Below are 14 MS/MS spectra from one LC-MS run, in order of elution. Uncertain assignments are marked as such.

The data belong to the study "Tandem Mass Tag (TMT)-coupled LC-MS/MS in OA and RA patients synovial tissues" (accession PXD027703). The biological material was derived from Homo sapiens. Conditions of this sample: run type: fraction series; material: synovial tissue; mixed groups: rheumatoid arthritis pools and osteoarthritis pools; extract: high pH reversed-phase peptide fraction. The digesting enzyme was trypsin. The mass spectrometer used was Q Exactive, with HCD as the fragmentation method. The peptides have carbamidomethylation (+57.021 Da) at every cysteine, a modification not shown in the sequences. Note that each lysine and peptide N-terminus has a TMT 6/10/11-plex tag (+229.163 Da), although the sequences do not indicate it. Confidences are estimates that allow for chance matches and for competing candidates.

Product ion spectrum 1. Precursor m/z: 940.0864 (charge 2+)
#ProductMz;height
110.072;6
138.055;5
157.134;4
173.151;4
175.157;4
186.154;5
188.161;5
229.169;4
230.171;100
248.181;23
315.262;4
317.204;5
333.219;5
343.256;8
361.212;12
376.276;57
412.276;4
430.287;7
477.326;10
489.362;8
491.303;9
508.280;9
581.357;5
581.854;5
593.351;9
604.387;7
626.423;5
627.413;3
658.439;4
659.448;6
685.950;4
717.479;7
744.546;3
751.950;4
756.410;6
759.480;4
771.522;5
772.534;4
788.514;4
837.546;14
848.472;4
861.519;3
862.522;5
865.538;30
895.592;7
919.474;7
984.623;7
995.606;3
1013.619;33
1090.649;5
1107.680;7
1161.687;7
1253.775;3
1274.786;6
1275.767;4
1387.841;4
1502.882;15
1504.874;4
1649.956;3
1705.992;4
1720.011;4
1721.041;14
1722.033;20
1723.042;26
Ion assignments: 376.28 is y1 +K, 491.30 is y2 +D, 604.39 is y3 +L, 717.48 is y4 +L, 788.51 is y5 +A, 1013.62 is y7 +PQ, 685.95 is y8^2 +K, 759.48 is y9^2 +F, 361.21 is b1 +M, 508.28 is b2 +F, 865.54 is b3 +K, 1090.65 is b5 +PQ, 1161.69 is b6 +A, 1274.79 is b7 +L, 1387.84 is b8 +L, 1502.88 is b9 +D, 751.95 is b9^2, 995.61 is y7-18, 333.22 is a1, 837.55 is a3, 230.17 is whole tag
Candidate: MFKPQALLDK as its M+1 isotope
Estimated confidence: strong
Theoretical neutral mass: 1877.1417 Da
Bonds covered: 8 of 9
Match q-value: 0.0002

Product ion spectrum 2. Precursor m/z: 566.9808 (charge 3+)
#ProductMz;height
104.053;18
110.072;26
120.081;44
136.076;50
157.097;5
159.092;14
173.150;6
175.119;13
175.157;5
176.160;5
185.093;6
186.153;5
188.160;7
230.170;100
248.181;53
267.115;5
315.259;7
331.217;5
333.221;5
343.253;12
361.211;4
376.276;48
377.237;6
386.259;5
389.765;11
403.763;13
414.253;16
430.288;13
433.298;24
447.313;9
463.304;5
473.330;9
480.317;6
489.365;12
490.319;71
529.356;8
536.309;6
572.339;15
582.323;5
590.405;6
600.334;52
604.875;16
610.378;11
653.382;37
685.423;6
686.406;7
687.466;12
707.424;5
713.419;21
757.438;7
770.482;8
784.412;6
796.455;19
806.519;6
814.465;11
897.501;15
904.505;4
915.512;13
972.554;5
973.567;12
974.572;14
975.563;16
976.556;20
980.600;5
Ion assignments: 376.28 is y1 +K, 433.30 is y2 +G, 490.32 is y3 +G, 653.38 is y4 +Y, 414.25 is b2 +PS, 600.33 is b3 +W, 713.42 is b4 +I, 814.47 is b5 +T, 915.51 is b6 +T, 582.32 is b3-18, 796.46 is b5-18, 897.50 is b6-18, 386.26 is a2, 572.34 is a3, 685.42 is a4, 104.05 is imm M, 136.08 is imm Y, 159.09 is imm W, 230.17 is whole tag
Candidate: PSWITTMYGGK
Estimated confidence: very strong
Theoretical neutral mass: 1697.9217 Da
Error: -0.6 ppm
Bonds covered: 9 of 10
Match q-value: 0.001

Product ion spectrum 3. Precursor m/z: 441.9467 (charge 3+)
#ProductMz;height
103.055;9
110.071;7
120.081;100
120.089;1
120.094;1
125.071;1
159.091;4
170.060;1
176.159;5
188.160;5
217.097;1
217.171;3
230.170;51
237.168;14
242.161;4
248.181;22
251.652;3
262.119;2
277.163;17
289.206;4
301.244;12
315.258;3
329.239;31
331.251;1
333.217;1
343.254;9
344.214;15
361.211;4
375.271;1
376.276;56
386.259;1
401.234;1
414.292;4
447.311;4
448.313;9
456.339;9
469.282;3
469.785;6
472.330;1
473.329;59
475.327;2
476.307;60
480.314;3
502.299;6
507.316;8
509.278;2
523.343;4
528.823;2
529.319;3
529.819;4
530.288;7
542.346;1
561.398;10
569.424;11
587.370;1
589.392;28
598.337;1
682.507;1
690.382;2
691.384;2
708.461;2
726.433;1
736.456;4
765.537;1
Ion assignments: 376.28 is y1 +K, 473.33 is y2 +P, 237.17 is y2^2, 587.37 is y3 +N, 329.24 is b1 +V, 476.31 is b2 +F, 589.39 is b3 +I, 736.46 is b4 +F, 301.24 is a1, 448.31 is a2, 561.40 is a3, 708.46 is a4, 262.12 is internal FN, 120.08 is imm F, 230.17 is whole tag
Candidate: VFIFNPK as its M+1 isotope
Estimated confidence: very strong
Theoretical neutral mass: 1321.8164 Da
Bonds covered: 6 of 6
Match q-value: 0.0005

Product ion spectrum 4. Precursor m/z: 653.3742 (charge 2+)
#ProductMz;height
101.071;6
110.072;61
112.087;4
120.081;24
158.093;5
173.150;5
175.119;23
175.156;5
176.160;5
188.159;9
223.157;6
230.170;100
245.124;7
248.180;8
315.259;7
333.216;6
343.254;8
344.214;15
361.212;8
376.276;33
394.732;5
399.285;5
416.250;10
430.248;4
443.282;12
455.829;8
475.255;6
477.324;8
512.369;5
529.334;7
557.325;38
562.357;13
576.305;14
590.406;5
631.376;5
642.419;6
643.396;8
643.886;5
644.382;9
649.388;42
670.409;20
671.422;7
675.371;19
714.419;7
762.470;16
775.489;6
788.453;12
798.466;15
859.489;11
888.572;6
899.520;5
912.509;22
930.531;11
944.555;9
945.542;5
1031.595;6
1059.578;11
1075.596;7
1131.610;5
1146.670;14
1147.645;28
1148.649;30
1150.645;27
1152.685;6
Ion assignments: no ion series assigned
Candidate: not identified

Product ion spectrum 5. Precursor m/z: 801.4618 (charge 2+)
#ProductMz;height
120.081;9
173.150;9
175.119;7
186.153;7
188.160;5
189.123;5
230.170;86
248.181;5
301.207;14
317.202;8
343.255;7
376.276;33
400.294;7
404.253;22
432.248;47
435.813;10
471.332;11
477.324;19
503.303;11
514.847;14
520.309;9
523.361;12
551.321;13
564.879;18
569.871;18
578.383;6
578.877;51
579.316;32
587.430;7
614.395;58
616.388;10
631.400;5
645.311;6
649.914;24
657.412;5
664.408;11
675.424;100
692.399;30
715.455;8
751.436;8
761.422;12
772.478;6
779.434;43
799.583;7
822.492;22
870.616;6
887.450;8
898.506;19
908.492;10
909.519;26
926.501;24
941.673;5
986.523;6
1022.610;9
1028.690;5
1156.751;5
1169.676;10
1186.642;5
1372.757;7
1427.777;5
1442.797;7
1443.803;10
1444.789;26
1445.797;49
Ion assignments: 175.12 is y1 +R, 887.45 is y8, 986.52 is y9 +V, 1186.64 is y11 +SL, 317.20 is b1 +S, 503.30 is b3 +VS, 616.39 is b4 +L, 715.46 is b5 +V, 772.48 is b6 +G, 1427.78 is b12, 645.31 is y5-17, 120.08 is imm F, 230.17 is whole tag
Candidate: SVSLVGPAPWGFR
Estimated confidence: moderate

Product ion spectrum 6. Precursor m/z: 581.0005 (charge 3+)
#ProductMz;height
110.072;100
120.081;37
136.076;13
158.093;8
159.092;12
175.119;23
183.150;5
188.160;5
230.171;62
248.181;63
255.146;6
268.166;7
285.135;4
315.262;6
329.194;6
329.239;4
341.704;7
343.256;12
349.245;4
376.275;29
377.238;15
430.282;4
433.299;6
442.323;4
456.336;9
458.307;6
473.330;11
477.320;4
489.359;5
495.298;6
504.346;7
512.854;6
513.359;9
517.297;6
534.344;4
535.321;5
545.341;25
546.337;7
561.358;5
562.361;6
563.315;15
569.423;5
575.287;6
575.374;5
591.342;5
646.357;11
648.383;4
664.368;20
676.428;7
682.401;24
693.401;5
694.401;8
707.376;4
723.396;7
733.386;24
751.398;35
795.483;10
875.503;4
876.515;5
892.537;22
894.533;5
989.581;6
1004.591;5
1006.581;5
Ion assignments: 175.12 is y1 +R, 458.31 is y4 +LGL, 545.34 is y5 +S, 682.40 is y6 +H, 341.70 is y6^2, 795.48 is y7 +L, 892.54 is y8 +P, 989.58 is y9 +P, 495.30 is y9^2, 377.24 is b1 +F, 563.32 is b2 +W, 664.37 is b3 +T, 751.40 is b4 +S, 158.09 is y1-17, 875.50 is y8-17, 646.36 is b3-18, 733.39 is b4-18, 349.25 is a1, 535.32 is a2, 110.07 is imm H, 120.08 is imm F, 159.09 is imm W, 230.17 is whole tag
Candidate: FWTSPPLHSLGLR as its M+1 isotope
Estimated confidence: very strong
Theoretical neutral mass: 1738.9722 Da
Bonds covered: 10 of 12
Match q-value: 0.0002

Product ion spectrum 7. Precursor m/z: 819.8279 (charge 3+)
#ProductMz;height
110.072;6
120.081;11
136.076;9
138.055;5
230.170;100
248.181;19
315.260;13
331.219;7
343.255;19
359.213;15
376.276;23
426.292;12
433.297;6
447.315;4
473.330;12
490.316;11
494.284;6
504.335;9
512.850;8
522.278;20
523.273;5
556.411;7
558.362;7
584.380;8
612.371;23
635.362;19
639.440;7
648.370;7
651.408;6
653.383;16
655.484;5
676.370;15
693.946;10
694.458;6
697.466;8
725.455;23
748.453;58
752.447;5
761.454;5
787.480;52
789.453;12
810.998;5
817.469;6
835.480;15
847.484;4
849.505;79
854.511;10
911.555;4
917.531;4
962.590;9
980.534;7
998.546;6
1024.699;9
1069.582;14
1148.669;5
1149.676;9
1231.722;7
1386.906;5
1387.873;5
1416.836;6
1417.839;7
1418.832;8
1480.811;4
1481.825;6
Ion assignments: 376.28 is y1 +K, 447.32 is y2 +A, 504.34 is y3 +G, 651.41 is y4 +F, 1386.91 is y9, 693.95 is y9^2, 811.00 is y11^2 +YA, 359.21 is b1 +E, 522.28 is b2 +Y, 635.36 is b3 +I, 748.45 is b4 +L, 835.48 is b5 +S, 998.55 is b6 +Y, 1069.58 is b7 +A, 854.51 is b11^2, 817.47 is b5-18, 980.53 is b6-18, 331.22 is a1, 494.28 is a2, 639.44 is internal PALK, 120.08 is imm F, 136.08 is imm Y, 230.17 is whole tag
Candidate: EYILSYAPALKPFGAK as its M+2 isotope
Estimated confidence: very strong
Theoretical neutral mass: 2454.4495 Da
Bonds covered: 12 of 15
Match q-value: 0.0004

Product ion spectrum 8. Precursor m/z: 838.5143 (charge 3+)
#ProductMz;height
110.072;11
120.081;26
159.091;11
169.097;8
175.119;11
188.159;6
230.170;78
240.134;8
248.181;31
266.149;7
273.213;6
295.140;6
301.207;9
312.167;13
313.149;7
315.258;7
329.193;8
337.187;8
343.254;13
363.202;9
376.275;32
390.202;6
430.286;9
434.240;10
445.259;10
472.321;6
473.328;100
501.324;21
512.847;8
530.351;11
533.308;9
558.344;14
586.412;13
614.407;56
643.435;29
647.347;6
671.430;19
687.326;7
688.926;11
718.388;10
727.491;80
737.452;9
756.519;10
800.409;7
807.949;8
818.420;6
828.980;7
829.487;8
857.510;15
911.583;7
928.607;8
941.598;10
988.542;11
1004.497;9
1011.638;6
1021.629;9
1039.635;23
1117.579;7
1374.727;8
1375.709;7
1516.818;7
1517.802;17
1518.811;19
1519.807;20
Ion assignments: 175.12 is y1 +R, 430.29 is y3 +VR, 614.41 is y5 +AL, 671.43 is y6 +G, 1374.73 is y12, 857.51 is y15^2 +LLL, 343.25 is b1 +L, 315.26 is a1, 230.17 is whole tag
Candidate: LLAATVLLLTICSLEGALVRR as its M+2 isotope
Estimated confidence: weak
Not ruled out: LSGVLTVKAGDTIRLEAGVR (very weak)
More than one sequence is compatible with the scan.

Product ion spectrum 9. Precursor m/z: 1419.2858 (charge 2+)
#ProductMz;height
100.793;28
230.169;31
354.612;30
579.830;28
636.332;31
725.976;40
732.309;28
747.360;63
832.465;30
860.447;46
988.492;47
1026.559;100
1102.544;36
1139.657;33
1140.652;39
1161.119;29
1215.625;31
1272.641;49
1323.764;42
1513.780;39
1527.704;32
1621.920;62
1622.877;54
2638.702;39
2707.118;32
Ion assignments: 1026.56 is y11, 1139.66 is y12 +L, 1323.76 is y14 +AI, 1621.92 is y18, 747.36 is b6, 860.45 is b7 +L, 988.49 is b8 +Q, 1102.54 is b9 +N, 1215.63 is b10 +L, 1272.64 is b11 +G, 1513.78 is b14 +AAV, 230.17 is whole tag, 1140.65 is y12 iso1
Candidate: GMGSGQLQNLGAAVAILGGPGTVQGVVR as its M+1 isotope
Estimated confidence: strong
Theoretical neutral mass: 2835.5592 Da
Bonds covered: 9 of 27
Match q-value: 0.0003

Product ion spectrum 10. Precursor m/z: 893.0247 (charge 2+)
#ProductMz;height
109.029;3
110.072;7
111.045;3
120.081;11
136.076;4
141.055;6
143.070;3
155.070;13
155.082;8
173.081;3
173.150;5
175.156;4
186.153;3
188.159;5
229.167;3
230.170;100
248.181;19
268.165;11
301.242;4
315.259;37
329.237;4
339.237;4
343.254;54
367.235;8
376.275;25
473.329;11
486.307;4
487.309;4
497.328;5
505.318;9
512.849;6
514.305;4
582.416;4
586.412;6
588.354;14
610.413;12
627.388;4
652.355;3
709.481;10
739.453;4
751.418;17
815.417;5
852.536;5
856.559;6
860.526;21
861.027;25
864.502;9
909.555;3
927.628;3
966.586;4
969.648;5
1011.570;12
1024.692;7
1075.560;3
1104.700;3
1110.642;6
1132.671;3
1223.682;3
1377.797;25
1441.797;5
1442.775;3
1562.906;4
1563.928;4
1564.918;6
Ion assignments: 376.28 is y1 +K, 505.32 is y2 +E, 652.36 is y3 +M[Oxidation], 815.42 is y4 +Y, 1075.56 is y6 +FL, 1441.80 is y10, 343.25 is b1 +L, 497.33 is b3 +PG, 610.41 is b4 +L, 709.48 is b5 +V, 487.31 is y2-18, 588.35 is y3-64, 751.42 is y4-64, 864.50 is y5-64, 1011.57 is y6-64, 1110.64 is y7-64, 1377.80 is y10-64, 315.26 is a1, 582.42 is a4, 860.53 is parent-64^2, 268.17 is internal PGL, 367.24 is internal PGLV, 514.31 is internal PGLVF, 627.39 is internal PGLVFL, 120.08 is imm F, 136.08 is imm Y, 230.17 is whole tag, 861.03 is parent-64^2 iso1
Candidate: LPGLVFLYM[Oxidation]EK as its M+1 isotope
Estimated confidence: very strong
Theoretical neutral mass: 1783.0360 Da
Bonds covered: 8 of 10
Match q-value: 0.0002

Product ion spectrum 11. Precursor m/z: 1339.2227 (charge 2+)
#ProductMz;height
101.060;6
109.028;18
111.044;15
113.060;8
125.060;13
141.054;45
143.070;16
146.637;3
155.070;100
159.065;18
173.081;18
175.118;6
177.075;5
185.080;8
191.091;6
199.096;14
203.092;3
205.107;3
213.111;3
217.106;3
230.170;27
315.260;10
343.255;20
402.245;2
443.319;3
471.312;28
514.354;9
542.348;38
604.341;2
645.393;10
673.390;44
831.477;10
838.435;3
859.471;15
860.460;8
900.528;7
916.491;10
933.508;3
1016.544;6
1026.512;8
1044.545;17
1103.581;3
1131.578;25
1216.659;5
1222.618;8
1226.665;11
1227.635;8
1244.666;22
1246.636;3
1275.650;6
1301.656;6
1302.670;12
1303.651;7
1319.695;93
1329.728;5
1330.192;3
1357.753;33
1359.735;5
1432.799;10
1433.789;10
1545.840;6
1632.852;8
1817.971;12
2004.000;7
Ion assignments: 175.12 is y1 +R, 402.25 is y4 +GGL, 604.34 is y6 +TT, 838.44 is y8 +SF, 1026.51 is y10 +ST, 1319.70 is y13 +PPV, 1432.80 is y14 +L, 1545.84 is y15 +L, 1817.97 is y18 +GQS, 1103.58 is y21^2 +AMW, 343.26 is b1 +L, 471.31 is b2 +Q, 542.35 is b3 +A, 673.39 is b4 +M, 859.47 is b5 +W, 916.49 is b6 +G, 1044.55 is b7 +Q, 1131.58 is b8 +S, 1244.67 is b9 +L, 1357.75 is b10 +L, 1302.67 is y13-17, 1226.67 is b9-18, 1227.64 is b9-17, 315.26 is a1, 443.32 is a2, 514.35 is a3, 645.39 is a4, 831.48 is a5, 1329.73 is parent-18^2, 1330.19 is parent-17^2, 230.17 is whole tag
Candidate: LQAMWGQSLLPPVSTSFTTGGLR as its M+1 isotope
Estimated confidence: very strong
Theoretical neutral mass: 2675.4308 Da
Bonds covered: 15 of 22
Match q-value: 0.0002

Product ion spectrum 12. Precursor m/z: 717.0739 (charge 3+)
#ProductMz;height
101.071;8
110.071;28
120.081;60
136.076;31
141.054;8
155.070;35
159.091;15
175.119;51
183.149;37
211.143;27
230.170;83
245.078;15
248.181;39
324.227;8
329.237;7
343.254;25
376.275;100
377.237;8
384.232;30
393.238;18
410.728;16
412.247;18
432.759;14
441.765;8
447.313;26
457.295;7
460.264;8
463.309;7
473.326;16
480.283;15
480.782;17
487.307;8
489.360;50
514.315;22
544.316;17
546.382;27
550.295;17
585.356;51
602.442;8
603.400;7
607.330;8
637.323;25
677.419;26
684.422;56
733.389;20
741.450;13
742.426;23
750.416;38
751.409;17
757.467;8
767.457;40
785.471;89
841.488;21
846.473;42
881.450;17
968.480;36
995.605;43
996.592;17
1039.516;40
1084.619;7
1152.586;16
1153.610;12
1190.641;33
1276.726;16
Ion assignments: 175.12 is y1 +R, 550.30 is y4 +FID, 637.32 is y5 +S, 750.42 is y6 +I, 881.45 is y7 +M, 968.48 is y8 +S, 1039.52 is y9 +A, 329.24 is b1 +V, 457.30 is b2 +Q, 514.32 is b3 +G, 585.36 is b4 +A, 684.42 is b5 +V, 785.47 is b6 +T, 995.61 is b8 +PL, 733.39 is y6-17, 767.46 is b6-18, 324.23 is internal PLL, 101.07 is imm Q, 120.08 is imm F, 230.17 is whole tag
Candidate: VQGAVTPLLASMISFIDR as its M+2 isotope
Estimated confidence: very strong
Theoretical neutral mass: 2146.2023 Da
Bonds covered: 14 of 17
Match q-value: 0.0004

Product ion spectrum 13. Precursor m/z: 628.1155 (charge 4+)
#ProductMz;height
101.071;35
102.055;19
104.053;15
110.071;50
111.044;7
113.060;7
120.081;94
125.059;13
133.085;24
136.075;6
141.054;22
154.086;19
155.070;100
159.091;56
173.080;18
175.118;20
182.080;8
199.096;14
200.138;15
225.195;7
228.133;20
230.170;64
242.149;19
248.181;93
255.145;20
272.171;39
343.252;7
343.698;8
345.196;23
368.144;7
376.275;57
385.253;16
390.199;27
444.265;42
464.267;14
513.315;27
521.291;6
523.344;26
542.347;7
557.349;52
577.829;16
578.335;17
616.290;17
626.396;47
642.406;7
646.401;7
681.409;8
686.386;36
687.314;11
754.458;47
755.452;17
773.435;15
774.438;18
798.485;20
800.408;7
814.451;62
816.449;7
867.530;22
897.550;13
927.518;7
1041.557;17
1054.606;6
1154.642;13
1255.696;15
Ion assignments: 175.12 is y1 +R, 272.17 is y2 +P, 385.25 is y3 +I, 513.32 is y4 +Q, 626.40 is y5 +L, 754.46 is y6 +Q, 867.53 is y7 +L, 577.83 is y9^2 +TW, 1255.70 is y10 +T, 345.20 is b1 +D, 444.27 is b2 +V, 557.35 is b3 +I, 686.39 is b4 +E, 814.45 is b5 +Q, 927.52 is b6 +L, 1041.56 is b7 +N, 1154.64 is b8 +L, 255.15 is y2-17, 101.07 is imm Q, 102.06 is imm E, 159.09 is imm W, 230.17 is whole tag, 578.34 is y9^2 iso1
Candidate: DVIEQLNLVTTWLQLQIPR as its M+1 isotope
Estimated confidence: very strong
Theoretical neutral mass: 2507.4314 Da
Bonds covered: 17 of 18
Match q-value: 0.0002

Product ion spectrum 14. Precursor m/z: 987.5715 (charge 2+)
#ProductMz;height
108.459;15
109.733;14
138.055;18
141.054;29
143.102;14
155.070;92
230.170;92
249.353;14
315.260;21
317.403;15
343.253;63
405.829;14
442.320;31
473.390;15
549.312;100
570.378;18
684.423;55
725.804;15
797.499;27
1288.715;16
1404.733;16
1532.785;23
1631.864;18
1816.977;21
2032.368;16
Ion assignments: 549.31 is y4, 1404.73 is y12, 1532.79 is y13 +Q, 1631.86 is y14 +V, 343.25 is b1 +L, 442.32 is b2 +V, 570.38 is b3 +Q, 684.42 is b4 +N, 797.50 is b5 +I, 315.26 is a1, 230.17 is whole tag
Candidate: LVQNIIQ[Deamidated]TAVDQFVR
Estimated confidence: moderate
Not ruled out: LVQNIIQTAVDQFVR as its M+1 isotope (very weak)
Either deamidation, or the instrument picked a heavier isotope.